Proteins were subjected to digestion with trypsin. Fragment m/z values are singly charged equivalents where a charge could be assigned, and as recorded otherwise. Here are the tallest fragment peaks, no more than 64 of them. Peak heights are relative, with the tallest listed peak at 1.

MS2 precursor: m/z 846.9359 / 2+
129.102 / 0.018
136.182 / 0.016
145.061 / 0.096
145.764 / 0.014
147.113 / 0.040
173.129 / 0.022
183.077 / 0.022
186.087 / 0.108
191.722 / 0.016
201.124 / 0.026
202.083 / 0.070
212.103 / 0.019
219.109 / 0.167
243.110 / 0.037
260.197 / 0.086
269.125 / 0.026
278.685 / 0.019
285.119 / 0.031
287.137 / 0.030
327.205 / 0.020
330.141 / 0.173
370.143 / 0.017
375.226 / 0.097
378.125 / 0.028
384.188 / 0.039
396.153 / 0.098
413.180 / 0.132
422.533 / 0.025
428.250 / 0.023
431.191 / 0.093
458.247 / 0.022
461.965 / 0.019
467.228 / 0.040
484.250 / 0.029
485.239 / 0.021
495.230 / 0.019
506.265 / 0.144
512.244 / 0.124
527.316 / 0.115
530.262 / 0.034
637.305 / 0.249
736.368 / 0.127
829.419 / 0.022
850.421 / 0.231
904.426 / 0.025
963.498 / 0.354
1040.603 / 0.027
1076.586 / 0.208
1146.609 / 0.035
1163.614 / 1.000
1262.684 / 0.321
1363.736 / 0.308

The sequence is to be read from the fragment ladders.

The 2+ precursor ion, m/z 846.9359, has neutral mass 1691.857 Da.

y ladder (C-terminus first), start = water + proton (19.018):
y1 147.113: +128.095 = K
y2 260.197: +113.084 = L/I
y3 375.226: +115.029 = D
y4 506.265: +131.039 = M
y5 637.305: +131.040 = M
y6 736.368: +99.063 = V
y7 850.421: +114.053 = N
y8 963.498: +113.077 = L/I
y9 1076.586: +113.088 = L/I
y10 1163.614: +87.028 = S
y11 1262.684: +99.070 = V
y12 1363.736: +101.052 = T
From: last y ion; to: whole peptide (MH+); difference: 329.13 = a gap, left open

b series, N-terminal residue first, counted from a proton (1.007):
b2 145.061: +144.054 = a mass that would fit G + S
b3 202.083: +57.022 = G
b4 330.141: +128.058 = Q
b5 431.191: +101.050 = T
b6 530.262: +99.071 = V

The steps fix {144.054}GQTVSLLNVMMDLK, where a mass stands for residues that they leave open. Leu and Ile weigh the same, so both are written L.

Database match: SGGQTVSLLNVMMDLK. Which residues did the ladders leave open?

The gap of 144.054 is SG, calculated 144.053.
Calculated mass 1691.859 Da; observed 1691.857 Da.

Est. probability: 99%
Fragment matches: y1-H2O = 129.102, b2 = 145.061, y1 = 147.113, internal TV-CO = 173.129, internal GQ = 186.087, internal TV = 201.124, b3 = 202.083, internal GGQ = 243.110, y2 = 260.197, internal GQT-H2O = 269.125, internal GQT = 287.137, internal LNV = 327.205, b4 = 330.141, y3 = 375.226, b5-H2O = 413.180, internal SLLN = 428.250, b5 = 431.191, internal LNVM = 458.247, y4 = 506.265, b6-H2O = 512.244, b6 = 530.262, y5 = 637.305, y6 = 736.368, y7 = 850.421, y8 = 963.498, y9 = 1076.586, y10-NH3 = 1146.609, y10 = 1163.614, y11 = 1262.684, y12 = 1363.736